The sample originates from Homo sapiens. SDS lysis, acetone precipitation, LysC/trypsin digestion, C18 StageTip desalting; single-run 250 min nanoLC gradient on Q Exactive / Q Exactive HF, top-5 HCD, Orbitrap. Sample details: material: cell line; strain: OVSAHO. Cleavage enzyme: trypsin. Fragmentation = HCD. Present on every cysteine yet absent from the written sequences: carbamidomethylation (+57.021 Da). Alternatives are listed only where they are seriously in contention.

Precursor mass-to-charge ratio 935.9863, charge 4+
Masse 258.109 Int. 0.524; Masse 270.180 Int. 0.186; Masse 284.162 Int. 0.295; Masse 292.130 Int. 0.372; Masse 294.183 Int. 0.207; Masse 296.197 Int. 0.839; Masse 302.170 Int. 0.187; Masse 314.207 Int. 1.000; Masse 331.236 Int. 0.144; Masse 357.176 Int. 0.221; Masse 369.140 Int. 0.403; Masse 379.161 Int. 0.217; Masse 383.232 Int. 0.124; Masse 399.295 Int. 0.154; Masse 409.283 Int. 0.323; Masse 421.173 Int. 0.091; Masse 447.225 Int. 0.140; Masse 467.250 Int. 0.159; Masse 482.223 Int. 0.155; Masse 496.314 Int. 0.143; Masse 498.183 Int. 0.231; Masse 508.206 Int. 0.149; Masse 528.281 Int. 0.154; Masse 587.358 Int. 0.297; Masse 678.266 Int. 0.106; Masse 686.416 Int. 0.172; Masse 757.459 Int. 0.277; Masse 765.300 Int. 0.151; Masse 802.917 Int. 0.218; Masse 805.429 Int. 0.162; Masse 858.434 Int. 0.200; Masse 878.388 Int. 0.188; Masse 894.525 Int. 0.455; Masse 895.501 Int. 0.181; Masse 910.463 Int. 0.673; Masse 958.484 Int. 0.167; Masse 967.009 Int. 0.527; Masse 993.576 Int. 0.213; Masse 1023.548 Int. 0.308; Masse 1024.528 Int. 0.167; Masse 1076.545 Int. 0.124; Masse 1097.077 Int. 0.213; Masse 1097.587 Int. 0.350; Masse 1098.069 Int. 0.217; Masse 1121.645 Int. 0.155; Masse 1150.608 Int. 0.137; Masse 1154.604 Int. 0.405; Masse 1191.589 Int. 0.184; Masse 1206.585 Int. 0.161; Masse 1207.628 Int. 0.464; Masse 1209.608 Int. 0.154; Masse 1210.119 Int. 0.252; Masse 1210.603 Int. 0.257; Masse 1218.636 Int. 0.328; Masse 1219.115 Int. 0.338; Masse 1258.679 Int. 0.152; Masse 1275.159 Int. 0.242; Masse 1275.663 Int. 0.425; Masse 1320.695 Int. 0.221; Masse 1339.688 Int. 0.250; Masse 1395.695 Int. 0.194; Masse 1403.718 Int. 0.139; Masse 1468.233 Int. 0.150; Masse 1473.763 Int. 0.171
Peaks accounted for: 331.236 y3 +LAK, 587.358 y5 +QQ, 294.183 y5^2, 686.416 y6 +V, 757.459 y7 +A, 894.525 y8 +H, 993.576 y9 +V, 1121.645 y10 +Q, 1258.679 y11 +H, 1473.763 y13 +SQ, 802.917 y14^2 +M, 910.463 y16^2 +SQ, 967.009 y17^2 +L, 1023.548 y18^2 +L, 1097.077 y19^2 +F, 1154.604 y20^2 +D, 1218.636 y21^2 +Q, 1275.159 y22^2 +L, 1339.688 y23^2 +E, 1403.718 y24^2 +Q, 1468.233 y25^2 +E, 314.207 b3 +VIT, 1191.589 b10, 858.434 y15-17^2, 958.484 y17-17^2, 1209.608 y21-18^2, 1210.119 y21-17^2, 296.197 b3-18, 409.283 b4-18, 496.314 b5-18, 258.109 int. QE, 284.162 int. TLS-18, 292.130 int. YQ, 302.170 int. TLS, 357.176 int. LQD, 379.161 int. SYQ, 421.173 int. YQE, 508.206 int. SYQE, 1097.587 y19^2 13C, 1275.663 y22^2 13C
Matches:
1. VITLSYQEQELQDFLLSQMSQHQVHAVQQLAK as its M+1 isotope (90%)
Mods: none
Formula: C165H263N45O52S
Theoretical neutral mass: 3738.9039 Da
Explained intensity: 71%
Source protein: Mediator of RNA polymerase II transcription subunit 17 (MED17, Q9NVC6)
Residues: 511-542
Species: Homo sapiens